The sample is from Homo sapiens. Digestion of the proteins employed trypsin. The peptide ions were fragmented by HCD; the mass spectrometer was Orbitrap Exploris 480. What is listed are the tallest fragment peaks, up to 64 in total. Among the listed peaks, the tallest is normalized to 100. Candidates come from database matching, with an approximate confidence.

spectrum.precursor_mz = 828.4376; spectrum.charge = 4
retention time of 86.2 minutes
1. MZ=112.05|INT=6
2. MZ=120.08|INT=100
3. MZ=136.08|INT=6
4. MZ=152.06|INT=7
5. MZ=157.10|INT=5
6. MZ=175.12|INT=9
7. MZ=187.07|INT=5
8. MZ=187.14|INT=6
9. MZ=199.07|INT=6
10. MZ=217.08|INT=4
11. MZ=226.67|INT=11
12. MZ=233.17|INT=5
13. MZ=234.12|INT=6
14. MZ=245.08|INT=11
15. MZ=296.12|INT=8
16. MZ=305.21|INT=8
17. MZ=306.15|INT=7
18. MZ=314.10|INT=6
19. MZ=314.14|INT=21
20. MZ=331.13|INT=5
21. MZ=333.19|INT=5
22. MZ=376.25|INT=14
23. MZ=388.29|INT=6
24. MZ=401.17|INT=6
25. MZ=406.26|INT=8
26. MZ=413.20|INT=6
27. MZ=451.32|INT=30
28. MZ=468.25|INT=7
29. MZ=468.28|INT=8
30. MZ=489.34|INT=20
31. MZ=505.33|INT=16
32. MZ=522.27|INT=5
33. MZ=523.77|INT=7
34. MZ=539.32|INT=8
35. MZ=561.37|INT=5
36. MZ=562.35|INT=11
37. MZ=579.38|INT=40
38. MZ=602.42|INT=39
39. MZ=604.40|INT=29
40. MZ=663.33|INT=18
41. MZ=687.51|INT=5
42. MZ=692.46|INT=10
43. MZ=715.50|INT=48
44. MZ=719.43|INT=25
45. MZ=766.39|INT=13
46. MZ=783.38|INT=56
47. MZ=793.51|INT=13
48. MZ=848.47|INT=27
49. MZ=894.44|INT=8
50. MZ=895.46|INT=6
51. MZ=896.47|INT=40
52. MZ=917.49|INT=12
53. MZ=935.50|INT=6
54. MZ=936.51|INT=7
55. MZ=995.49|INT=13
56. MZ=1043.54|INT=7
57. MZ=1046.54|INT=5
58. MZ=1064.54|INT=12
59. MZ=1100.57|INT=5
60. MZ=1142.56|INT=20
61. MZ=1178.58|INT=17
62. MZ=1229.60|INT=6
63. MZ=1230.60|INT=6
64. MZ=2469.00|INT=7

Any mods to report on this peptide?
Yes, the peptide carries a TMTpro tag on the N-terminus and a TMTpro tag on K24.

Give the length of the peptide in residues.
24 residues in total.

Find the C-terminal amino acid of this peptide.
K, that is, lysine.

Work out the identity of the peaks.
y1 +K(+304.21) at 451.32; y2 +Q at 579.38; y3 +I at 692.46; y4 +T at 793.51; b1 +(+304.21)-T at 406.26; b2 +V at 505.33; b3 +V at 604.40; b4 +D at 719.43; b5 +E at 848.47; b6 +S at 935.50; b7 +E at 1064.54; b8 +N at 1178.58; y2-H2O at 561.37; y2-NH3 at 562.35; b6-H2O at 917.49; b7-H2O at 1046.54; int(PTD-H2O) at 296.12; int(FSA) at 306.15; int(PTD) at 314.14; int(SEN) at 331.13; int(SPTD) at 401.17; int(PTDV) at 413.20; F immonium at 120.08; intact tag at 305.21; b6 M+1 at 936.51

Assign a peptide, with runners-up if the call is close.
(+304.21)-TVVDESENFFSAFLSPTDVQTIQK(+304.21)
Match probability: 99%